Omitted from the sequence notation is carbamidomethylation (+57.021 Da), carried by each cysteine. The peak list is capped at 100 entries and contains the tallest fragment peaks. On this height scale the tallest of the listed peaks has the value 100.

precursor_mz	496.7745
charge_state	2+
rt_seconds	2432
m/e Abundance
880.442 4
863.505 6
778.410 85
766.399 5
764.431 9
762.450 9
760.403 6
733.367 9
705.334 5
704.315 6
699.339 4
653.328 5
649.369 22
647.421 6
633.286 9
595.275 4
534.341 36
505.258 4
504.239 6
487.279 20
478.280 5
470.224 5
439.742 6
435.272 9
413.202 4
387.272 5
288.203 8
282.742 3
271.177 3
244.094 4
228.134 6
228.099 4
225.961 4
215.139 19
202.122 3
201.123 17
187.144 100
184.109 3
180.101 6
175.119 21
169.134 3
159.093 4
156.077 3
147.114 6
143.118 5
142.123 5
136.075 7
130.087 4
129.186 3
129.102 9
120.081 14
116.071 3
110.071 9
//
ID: TIEDVFIR - low; alternatively TLEDVFLR - low
Annotation (first sequence): 120.081 imm(F) | 175.119 y1 | 187.144 a2 | 215.139 b2 | 271.177 y2-NH3 | 288.203 y2 | 435.272 y3 | 534.341 y4 | 649.369 y5 | 760.403 y6-H2O | 778.410 y6

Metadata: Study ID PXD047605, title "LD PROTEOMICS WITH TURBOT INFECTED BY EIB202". Sampled organism(s): Scophthalmus maximus. Recorded for this sample: material: liver lipid droplets; time: 48 hours post-injection; treatment: PBS injection (control). enzyme=trypsin. Fragmentation: HCD; instrument: Q Exactive HF.